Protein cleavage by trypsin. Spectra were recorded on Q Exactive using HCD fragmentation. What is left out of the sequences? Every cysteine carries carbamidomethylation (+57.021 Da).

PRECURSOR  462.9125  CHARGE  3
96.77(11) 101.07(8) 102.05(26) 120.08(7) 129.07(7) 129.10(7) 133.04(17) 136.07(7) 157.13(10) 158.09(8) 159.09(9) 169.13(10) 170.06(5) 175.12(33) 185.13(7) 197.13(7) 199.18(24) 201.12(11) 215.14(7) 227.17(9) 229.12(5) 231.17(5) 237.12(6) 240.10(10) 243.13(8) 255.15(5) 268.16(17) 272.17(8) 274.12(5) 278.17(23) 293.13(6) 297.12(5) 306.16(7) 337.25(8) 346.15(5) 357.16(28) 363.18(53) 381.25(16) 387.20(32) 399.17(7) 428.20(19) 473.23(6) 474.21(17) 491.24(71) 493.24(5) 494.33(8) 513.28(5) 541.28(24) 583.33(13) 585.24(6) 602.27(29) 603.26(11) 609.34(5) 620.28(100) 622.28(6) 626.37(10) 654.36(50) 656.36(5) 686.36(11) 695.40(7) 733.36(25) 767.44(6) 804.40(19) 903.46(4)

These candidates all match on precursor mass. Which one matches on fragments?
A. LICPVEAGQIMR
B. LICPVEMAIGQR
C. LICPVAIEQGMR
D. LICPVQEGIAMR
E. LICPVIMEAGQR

C = LICPVAIEQGMR.

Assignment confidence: 99%
Fragment ions:
y1+	175.12
y2+	306.16
y3+	363.18
y4+	491.24
y5+	620.28
y6+	733.36
y7+	804.40
y8+	903.46
b2+	227.17
b3+	387.20
b5+	583.33
b6+	654.36
b7+	767.44
y1-NH3+	158.09
y3-NH3+	346.15
y4-H2O+	473.23
y4-NH3+	474.21
y5-H2O+	602.27
a2+	199.18
a6+	626.37
internal AI-CO	157.13
internal PV-CO	169.13
internal AI	185.13
internal PV	197.13
internal IE-CO	215.14
internal IE	243.13
internal PVA	268.16
internal IC	274.12
internal CPV	357.16
internal PVAI	381.25
internal CPVA	428.20
immonium Q	101.07
immonium E	102.05
immonium C(cam)	133.04